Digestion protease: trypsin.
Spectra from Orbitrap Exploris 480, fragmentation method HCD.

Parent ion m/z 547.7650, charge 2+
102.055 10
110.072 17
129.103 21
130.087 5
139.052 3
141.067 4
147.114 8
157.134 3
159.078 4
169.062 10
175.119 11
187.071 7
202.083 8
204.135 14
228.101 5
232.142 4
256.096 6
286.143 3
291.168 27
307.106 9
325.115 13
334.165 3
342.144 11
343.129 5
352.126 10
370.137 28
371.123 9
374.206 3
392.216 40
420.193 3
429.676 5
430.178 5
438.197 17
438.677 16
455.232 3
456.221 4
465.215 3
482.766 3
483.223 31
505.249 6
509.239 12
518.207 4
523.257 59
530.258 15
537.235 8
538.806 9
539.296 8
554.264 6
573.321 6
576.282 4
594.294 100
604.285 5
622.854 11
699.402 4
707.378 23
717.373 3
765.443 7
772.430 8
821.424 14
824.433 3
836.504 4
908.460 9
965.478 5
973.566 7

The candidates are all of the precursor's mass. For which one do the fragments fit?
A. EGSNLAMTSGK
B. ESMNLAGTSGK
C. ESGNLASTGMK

Answer: A
In terms of matched b and y ions, the counts are 11 for A, 6 for B and 6 for C.

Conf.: secure
Fragment annotation:
- 594.294: y6
- 523.257: y5
- 392.216: y4
- 483.223: b5-H2O
- 370.137: b4-H2O
- 291.168: y3
- 707.378: y7
- 129.103: y1-H2O
- 204.135: y2
- 821.424: y8
- 169.062: b2-H2O
- 102.055: a1
- 908.460: y9
- 371.123: b4-NH3
- 202.083: internal SN
- 147.114: y1
- 187.071: b2
- 256.096: b3-H2O
- 554.264: b6-H2O
- 505.249: y5-H2O
- 965.478: y10
- 130.087: y1-NH3
- 576.282: y6-H2O
- 159.078: a2
- 374.206: y4-H2O